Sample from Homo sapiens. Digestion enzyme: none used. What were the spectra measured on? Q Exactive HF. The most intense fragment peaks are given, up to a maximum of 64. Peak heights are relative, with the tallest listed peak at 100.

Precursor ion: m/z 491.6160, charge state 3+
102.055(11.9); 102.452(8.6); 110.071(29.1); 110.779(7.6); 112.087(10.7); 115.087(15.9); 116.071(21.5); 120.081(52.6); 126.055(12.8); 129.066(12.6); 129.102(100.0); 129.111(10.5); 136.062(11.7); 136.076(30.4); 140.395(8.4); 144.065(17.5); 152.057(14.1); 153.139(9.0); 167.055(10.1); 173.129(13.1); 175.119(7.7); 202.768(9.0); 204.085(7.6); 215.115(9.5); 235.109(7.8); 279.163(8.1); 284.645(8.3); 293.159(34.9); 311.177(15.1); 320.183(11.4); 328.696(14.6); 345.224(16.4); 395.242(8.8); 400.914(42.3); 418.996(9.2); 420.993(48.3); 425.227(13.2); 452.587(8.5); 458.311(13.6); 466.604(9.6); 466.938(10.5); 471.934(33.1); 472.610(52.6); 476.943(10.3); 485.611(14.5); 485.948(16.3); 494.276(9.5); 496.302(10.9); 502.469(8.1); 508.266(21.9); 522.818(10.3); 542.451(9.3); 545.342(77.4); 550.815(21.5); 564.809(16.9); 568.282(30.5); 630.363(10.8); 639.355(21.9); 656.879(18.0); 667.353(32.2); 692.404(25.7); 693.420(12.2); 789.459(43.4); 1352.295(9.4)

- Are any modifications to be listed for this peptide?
  Yes - acetylation on the N-terminus.

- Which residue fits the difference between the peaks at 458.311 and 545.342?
  The separation is 87.031, consistent with serine (S) at residue mass 87.032.

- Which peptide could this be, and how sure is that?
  {"[+42.0106]-TERRVPFSLLRG": "high, 99%"}

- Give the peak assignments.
  345.22: y3
458.31: y4
545.34: y5
692.40: y6
789.46: y7
522.82: y9++
400.91: y10+++
144.07: b1
293.16: b4++
508.27: b8++
564.81: b9++
215.12: y2-NH3
656.88: y11-NH3++
568.28: b4-NH3
284.65: b4-NH3++
667.35: b5-NH3
116.07: a1
485.61: precursor-H2O+++
485.95: precursor-NH3+++
102.06: immonium E
112.09: immonium R-NH3
120.08: immonium F